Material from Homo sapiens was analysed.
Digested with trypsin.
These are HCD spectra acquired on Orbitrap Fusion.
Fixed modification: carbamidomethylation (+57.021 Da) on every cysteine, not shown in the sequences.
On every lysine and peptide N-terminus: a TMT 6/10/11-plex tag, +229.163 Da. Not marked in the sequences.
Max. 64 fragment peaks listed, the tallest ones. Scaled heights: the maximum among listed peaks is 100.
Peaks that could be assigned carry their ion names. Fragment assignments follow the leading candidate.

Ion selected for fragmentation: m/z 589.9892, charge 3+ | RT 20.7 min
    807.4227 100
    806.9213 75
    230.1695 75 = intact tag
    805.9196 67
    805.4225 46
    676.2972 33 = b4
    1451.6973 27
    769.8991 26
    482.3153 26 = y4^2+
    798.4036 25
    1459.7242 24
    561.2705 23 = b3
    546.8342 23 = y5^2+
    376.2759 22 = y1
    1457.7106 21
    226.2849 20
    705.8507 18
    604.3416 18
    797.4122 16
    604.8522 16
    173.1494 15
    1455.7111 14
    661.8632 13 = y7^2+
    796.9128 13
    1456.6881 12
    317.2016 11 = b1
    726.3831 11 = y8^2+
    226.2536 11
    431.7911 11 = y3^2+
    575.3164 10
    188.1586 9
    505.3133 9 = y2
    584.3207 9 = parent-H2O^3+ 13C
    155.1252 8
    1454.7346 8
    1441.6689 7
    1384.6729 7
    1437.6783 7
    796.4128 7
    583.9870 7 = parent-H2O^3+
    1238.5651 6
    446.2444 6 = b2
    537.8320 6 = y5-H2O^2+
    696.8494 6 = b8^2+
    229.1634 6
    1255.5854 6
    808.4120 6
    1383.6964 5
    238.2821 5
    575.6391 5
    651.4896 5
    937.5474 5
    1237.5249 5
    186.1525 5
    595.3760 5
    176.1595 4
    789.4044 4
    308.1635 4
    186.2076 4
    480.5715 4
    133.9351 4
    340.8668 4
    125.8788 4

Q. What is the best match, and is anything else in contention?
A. SEDDETKEK, probability 99%

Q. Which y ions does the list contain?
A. y1, y2, y3, y4, y5, y7 and y8.

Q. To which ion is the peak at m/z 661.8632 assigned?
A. Peak m/z 661.8632 -> y7^2+: the last 7 residues (DDETKEK), charge 2+.

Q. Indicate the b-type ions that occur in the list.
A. b1, b2, b3, b4 and b8.